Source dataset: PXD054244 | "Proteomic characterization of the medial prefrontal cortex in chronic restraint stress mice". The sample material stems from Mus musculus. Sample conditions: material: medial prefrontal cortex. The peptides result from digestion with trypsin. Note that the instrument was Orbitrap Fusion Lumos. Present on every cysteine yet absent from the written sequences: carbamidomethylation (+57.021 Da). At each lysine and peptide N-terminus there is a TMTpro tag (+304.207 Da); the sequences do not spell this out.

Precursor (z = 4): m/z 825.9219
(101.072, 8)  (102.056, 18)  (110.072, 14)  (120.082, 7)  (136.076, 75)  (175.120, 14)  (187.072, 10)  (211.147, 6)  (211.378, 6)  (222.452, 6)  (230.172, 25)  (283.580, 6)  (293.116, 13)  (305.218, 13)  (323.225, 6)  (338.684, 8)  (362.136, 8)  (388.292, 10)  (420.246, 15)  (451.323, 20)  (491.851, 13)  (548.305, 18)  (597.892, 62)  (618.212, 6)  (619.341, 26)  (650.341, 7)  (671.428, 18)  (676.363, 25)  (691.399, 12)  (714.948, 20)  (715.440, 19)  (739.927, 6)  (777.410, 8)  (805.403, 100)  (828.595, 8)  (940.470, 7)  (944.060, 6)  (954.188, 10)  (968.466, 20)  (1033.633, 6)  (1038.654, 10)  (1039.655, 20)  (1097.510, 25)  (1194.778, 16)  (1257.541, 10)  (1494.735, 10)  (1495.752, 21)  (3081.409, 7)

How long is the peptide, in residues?
The peptide is 21 residues long.

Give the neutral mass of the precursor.
The value is 3299.658 Da, the product of (m/z − 1.00728) and 4.

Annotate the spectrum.
101.072 Q immonium, 102.056 E immonium, 120.082 F immonium, 136.076 Y immonium, 187.072 internal GE, 293.116 internal EY, 305.218 whole tag, 420.246 b1, 451.323 y1, 491.851 y3 2+, 548.305 b2, 597.892 y5 2+, 619.341 b3, 671.428 y6 2+, 676.363 b4, 714.948 y7 2+, 777.410 a5, 805.403 b5, 940.470 a6, 968.466 b6, 1097.510 b7, 1194.778 y5, 1257.541 b8

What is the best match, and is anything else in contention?
DQAGEYECSAENDVSFPDVKK 0.99

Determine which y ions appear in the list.
y1, y3, y5, y6 and y7.

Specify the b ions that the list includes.
b1, b2, b3, b4, b5, b6, b7 and b8.